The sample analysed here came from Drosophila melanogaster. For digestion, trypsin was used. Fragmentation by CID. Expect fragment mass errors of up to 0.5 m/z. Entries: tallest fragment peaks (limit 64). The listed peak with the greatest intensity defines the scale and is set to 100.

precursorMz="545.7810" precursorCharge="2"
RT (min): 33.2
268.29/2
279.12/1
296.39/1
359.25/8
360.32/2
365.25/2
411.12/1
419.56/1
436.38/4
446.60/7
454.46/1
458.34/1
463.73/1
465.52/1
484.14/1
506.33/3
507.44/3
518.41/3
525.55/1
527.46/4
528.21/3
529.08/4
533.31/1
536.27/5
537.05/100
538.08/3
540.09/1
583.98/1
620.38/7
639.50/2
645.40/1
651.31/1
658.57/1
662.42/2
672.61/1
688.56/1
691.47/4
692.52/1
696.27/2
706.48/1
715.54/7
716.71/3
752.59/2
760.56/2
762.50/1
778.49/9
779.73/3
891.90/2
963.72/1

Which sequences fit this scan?
QAISANFPDK
Confidence: 99%
Alternatives: none found

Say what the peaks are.
359.25 y(3); 506.33 y(4); 620.38 y(5); 691.47 y(6); 778.49 y(7); 715.54 b(7)-NH3; 537.05 prec-H2O^2+; 360.32 y(3) 13C; 692.52 y(6) 13C; 716.71 b(7)-NH3 13C

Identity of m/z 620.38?
Ion: y(5). m/z: 620.38. Corresponds to the last 5 residues (NFPDK), charge 1+.